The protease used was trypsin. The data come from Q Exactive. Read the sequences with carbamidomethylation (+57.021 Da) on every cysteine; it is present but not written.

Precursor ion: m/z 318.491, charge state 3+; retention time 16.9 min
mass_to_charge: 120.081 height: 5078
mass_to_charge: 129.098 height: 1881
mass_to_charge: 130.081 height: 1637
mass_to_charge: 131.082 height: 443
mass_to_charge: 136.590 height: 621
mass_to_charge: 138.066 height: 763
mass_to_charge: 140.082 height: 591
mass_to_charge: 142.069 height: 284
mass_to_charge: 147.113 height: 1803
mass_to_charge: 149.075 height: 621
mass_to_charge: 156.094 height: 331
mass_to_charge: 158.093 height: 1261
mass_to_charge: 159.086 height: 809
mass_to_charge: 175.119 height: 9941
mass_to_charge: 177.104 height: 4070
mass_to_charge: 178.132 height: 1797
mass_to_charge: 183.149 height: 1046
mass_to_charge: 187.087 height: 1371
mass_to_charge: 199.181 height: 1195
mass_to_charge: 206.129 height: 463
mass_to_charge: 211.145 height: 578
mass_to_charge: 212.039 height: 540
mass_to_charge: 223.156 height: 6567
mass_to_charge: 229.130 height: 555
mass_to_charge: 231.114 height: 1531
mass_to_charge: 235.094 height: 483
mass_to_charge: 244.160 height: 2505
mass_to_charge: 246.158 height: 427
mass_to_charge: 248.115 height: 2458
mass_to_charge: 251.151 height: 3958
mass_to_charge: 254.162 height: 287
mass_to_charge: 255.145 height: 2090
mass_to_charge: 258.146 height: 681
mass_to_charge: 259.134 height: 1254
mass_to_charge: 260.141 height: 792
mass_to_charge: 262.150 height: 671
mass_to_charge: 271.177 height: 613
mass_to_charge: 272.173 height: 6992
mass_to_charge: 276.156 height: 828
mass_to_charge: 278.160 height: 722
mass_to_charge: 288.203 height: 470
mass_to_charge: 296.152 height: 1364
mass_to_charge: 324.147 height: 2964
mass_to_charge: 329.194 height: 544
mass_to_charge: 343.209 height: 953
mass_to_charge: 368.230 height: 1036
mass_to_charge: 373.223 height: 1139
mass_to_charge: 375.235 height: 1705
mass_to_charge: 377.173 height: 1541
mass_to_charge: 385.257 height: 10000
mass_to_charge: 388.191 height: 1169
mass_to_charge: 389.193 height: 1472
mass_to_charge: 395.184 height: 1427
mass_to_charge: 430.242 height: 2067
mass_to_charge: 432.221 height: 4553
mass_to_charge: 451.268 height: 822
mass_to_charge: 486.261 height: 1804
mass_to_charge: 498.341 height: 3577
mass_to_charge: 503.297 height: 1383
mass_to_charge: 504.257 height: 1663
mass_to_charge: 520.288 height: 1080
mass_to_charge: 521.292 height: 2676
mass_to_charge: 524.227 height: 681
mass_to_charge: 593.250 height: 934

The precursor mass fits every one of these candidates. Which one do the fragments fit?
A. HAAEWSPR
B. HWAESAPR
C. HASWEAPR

Pick B, HWAESAPR. b and y ion matches: 3 for A, 8 for B and 4 for C.

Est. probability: 0.99
Peak annotations: [(136.590, "y2²⁺"), (158.093, "y1-NH3"), (175.119, "y1"), (254.162, "y2-H2O"), (255.145, "y2-NH3"), (272.173, "y2"), (296.152, "a2"), (324.147, "b2"), (343.209, "y3"), (377.173, "b3-H2O"), (395.184, "b3"), (430.242, "y4"), (524.227, "b4"), (593.250, "b5-H2O")]